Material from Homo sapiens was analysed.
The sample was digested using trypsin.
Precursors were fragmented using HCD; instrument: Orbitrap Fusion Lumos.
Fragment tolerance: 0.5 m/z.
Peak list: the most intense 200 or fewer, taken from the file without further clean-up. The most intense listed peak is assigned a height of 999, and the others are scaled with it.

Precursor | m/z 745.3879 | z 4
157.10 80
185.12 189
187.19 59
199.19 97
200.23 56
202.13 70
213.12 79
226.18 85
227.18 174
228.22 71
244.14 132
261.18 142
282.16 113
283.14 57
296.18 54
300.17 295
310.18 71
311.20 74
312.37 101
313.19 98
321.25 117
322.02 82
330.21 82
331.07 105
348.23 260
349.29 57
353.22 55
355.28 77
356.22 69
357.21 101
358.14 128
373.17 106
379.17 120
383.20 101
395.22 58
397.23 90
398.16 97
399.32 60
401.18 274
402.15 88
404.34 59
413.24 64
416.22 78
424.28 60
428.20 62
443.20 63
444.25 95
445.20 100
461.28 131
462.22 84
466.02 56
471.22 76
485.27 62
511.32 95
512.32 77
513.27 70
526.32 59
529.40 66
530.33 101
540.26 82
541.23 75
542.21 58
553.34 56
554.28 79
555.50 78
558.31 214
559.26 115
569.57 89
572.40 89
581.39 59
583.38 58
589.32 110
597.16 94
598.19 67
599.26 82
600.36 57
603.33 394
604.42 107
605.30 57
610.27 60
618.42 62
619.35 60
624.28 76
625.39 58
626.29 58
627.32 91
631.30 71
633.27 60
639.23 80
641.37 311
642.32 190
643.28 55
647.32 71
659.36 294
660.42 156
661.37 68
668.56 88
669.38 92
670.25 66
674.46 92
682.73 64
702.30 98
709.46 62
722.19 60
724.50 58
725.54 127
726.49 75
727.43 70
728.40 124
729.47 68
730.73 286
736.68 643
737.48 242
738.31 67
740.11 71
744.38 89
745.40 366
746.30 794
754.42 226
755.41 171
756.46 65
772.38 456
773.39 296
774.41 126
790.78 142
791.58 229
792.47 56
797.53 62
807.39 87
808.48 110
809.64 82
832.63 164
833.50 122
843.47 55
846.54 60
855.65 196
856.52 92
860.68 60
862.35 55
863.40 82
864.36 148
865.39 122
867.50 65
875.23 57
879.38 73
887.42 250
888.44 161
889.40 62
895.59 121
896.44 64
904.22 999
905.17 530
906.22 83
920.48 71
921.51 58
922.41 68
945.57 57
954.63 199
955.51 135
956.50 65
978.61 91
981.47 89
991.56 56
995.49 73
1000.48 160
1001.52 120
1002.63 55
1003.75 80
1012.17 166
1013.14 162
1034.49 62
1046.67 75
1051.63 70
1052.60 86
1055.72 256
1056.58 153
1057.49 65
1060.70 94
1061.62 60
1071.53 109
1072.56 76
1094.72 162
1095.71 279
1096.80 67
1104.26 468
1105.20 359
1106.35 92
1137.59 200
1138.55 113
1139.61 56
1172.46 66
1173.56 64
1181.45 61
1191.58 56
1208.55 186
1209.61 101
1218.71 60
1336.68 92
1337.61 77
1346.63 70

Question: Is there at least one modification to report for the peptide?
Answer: The answer is no.

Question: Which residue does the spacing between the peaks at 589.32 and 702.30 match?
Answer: Gap of 112.98 observed, consistent with residue mass 113.08 for leucine or isoleucine (L/I).

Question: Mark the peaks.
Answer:
y2 +NK	261.18
y3 +S	348.23
y4 +I	461.28
y5 +Q	589.32
y6 +L	702.30
y7 +A	773.39
y8 +N	887.42
y9 +I	1000.48
y10 +H	1137.59
y11 +A	1208.55
y12 +Q	1336.68
y13++ +L	725.54
y15++ +EM	855.65
y16++ +P	904.22
y16+++	603.33
y17++ +T	954.63
y18++ +D	1012.17
y19++ +S	1055.72
y20++ +P	1104.26
b2 +DK	244.14
b4 +SN	445.20
b5 +I	558.31
b6 +T	659.36
b7 +I	772.38
b10 +PSD	1071.53
b11 +T	1172.46
y4-H2O	443.20
b5-H2O	540.26
b6-H2O	641.37
b7-H2O	754.42
b6++ or y3-H2O	330.21
y4-NH3 or y8++	444.25
b6 isotope	660.42
y7 isotope	774.41
y8 isotope	888.44
y9 isotope	1001.52
b10 isotope	1072.56
y10 isotope	1138.55
y11 isotope	1209.61
y12 isotope	1337.61

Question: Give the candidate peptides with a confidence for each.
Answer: DKSNITIPSDTPEMLQAHINALQISNK
Confidence: 99%

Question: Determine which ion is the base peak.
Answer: m/z 904.22, ion y16++, the last 16 residues (PEMLQAHINALQISNK), charge 2+.

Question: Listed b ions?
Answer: b2, b4, b5, b6, b7, b10 and b11.

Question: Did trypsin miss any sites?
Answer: Count: 1. Location: after K2.

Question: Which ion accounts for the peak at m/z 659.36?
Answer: The m/z 659.36 peak is b6, meaning the first 6 residues (DKSNIT), charge 1+.